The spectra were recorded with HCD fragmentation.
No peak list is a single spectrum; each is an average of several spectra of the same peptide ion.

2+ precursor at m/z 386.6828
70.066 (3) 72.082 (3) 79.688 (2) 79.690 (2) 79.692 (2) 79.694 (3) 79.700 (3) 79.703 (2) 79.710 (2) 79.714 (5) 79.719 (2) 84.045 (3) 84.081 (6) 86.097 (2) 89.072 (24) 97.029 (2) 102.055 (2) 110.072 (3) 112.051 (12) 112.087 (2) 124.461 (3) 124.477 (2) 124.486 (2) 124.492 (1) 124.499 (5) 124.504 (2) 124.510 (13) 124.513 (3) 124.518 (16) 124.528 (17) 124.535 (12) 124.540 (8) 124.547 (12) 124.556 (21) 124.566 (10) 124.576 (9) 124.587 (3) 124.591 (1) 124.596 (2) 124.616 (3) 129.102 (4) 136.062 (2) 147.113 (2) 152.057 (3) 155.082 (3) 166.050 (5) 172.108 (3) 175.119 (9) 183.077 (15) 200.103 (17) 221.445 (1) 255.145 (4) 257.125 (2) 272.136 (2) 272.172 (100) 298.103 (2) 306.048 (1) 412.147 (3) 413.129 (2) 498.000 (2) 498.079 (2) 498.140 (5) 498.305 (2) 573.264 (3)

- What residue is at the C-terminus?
  Arginine, symbol R.

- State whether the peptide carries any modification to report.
  No modifications to list.

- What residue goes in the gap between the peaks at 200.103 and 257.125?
  The match is glycine (G): gap 57.022, residue mass 57.021.

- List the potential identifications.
  AQGEDPR, secure, 98%

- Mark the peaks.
  - 175.119: y1+
- 272.172: y2+
- 573.264: y5+
- 200.103: b2+
- 257.125: b3+
- 255.145: y2-NH3+
- 183.077: b2-NH3+
- 172.108: a2+
- 70.066: imm P
- 84.045: imm E-H2O
- 102.055: imm E
- 112.087: imm R-NH3

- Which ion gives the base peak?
  Ion: y2+. m/z: 272.172. Corresponds to the last 2 residues (PR), charge 1+.

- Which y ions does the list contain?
  y1, y2 and y5.

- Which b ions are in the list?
  b2 and b3.

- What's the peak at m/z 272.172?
  The peak at m/z 272.172 is y2+: the last 2 residues (PR), charge 1+.